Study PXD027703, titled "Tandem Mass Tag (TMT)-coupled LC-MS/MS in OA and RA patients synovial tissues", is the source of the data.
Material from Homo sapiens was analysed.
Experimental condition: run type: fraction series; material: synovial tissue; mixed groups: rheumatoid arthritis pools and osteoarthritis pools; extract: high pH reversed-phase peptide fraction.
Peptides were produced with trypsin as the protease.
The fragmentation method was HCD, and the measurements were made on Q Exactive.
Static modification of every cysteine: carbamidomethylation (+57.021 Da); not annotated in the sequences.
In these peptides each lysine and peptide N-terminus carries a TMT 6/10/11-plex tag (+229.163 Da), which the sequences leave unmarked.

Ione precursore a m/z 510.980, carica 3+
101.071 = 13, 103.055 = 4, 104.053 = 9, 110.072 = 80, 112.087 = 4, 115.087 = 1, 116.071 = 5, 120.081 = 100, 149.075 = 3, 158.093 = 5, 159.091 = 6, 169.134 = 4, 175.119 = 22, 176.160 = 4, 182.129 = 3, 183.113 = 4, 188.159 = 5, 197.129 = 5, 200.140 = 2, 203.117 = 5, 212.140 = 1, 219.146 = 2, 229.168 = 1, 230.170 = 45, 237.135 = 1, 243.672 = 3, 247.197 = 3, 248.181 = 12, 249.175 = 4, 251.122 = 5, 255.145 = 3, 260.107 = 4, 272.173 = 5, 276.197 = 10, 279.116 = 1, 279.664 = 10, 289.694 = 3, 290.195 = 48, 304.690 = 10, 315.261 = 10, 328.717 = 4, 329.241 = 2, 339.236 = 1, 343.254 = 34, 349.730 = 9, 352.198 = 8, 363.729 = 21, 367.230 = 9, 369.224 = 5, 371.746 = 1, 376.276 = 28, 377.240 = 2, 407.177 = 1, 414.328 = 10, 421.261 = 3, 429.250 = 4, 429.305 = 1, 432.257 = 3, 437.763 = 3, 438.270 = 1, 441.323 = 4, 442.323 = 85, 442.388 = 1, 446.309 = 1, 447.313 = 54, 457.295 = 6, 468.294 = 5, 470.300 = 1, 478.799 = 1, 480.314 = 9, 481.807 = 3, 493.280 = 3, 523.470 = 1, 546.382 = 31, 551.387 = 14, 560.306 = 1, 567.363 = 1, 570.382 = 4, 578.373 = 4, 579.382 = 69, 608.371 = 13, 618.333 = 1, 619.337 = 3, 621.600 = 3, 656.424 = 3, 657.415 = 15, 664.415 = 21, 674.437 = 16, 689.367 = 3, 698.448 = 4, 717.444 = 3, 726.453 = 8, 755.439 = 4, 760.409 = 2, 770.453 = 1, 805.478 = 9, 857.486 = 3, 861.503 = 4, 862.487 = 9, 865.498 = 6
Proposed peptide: LVHFMQVAK, probability 99%
Calculated monoisotopic mass: 1529.9158 Da; Matched intensity: 69%; Cleavages seen: 8 of 8; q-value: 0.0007
Marked peaks: [(101.071, "Q immonium"), (104.053, "M immonium"), (110.072, "H immonium"), (120.081, "F immonium"), (230.170, "intact tag"), (237.135, "VH internal"), (251.122, "FM-CO internal"), (260.107, "MQ internal"), (279.116, "FM internal"), (290.195, "b3++"), (315.261, "a1"), (343.254, "b1"), (363.729, "b4++"), (376.276, "y1"), (407.177, "FMQ internal"), (414.328, "a2"), (429.250, "b5++"), (429.305, "y2-H2O"), (442.323, "b2"), (447.313, "y2"), (493.280, "b6++"), (546.382, "y3"), (551.387, "a3"), (579.382, "b3"), (657.415, "y4-NH3"), (674.437, "y4"), (726.453, "b4"), (805.478, "y5"), (857.486, "b5")]